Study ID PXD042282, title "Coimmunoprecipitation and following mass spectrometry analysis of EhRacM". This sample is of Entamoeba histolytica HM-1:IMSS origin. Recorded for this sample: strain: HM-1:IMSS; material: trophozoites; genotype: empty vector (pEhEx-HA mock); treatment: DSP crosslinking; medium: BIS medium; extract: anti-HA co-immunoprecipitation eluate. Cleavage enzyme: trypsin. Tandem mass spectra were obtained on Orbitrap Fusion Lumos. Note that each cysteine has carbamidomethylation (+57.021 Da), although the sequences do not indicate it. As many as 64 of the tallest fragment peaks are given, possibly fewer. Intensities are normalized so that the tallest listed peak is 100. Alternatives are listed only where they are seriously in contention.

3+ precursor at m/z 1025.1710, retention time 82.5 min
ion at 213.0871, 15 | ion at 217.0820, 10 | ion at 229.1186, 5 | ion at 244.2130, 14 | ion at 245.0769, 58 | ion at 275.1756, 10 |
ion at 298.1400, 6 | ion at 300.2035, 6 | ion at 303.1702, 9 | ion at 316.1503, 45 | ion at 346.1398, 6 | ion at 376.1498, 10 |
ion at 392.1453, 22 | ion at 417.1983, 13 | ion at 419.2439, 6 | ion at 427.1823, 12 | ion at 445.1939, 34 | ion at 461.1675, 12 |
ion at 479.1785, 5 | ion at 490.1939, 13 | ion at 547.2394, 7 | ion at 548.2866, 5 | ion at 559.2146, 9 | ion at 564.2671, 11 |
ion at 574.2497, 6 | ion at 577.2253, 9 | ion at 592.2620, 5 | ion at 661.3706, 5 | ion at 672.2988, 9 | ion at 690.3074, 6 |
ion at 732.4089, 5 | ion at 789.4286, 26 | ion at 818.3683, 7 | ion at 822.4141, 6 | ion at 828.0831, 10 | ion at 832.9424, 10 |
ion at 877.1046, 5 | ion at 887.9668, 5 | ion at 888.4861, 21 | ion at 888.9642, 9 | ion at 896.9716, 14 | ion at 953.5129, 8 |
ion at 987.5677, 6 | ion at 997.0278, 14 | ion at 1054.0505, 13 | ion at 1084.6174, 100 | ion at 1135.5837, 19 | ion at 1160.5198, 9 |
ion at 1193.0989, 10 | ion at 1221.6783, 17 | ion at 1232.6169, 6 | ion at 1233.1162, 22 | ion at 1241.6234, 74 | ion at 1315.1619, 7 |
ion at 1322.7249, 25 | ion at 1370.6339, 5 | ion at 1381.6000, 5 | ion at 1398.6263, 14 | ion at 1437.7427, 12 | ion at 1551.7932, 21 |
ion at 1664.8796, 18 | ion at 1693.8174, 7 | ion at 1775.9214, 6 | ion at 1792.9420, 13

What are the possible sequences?
SIDEFPDYNSIQLNDTHPVVGALELMR (99%)

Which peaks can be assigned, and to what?
419.2439 [y3]; 548.2866 [y4]; 661.3706 [y5]; 732.4089 [y6]; 789.4286 [y7]; 987.5677 [y9]; 1084.6174 [y10]; 1221.6783 [y11]; 1322.7249 [y12]; 1437.7427 [y13]; 1551.7932 [y14]; 1664.8796 [y15]; 832.9424 [y15^2]; 1792.9420 [y16]; 896.9716 [y16^2]; 953.5129 [y17^2]; 997.0278 [y18^2]; 1054.0505 [y19^2]; 1135.5837 [y20^2]; 1193.0989 [y21^2]; 1241.6234 [y22^2]; 1315.1619 [y23^2]; 316.1503 [b3]; 445.1939 [b4]; 592.2620 [b5]; 1775.9214 [y16-NH3]; 887.9668 [y16-H2O^2]; 1232.6169 [y22-H2O^2]; 1233.1162 [y22-NH3^2]; 298.1400 [b3-H2O]; 427.1823 [b4-H2O]; 574.2497 [b5-H2O]; 417.1983 [a4]; 564.2671 [a5]; 213.0871 [internal PD]; 217.0820 [internal DT]; 229.1186 [internal ID]; 245.0769 [internal DE]; 376.1498 [internal PDY]; 392.1453 [internal DEF]; 490.1939 [internal PDYN]; 577.2253 [internal PDYNS]; 690.3074 [internal PDYNSI]

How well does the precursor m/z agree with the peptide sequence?
Theoretical m/z 1025.1694; mass error +1.6 ppm.

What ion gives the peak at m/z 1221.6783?
Assignment for m/z 1221.6783: y11, i.e. the last 11 residues (HPVVGALELMR), charge 1+.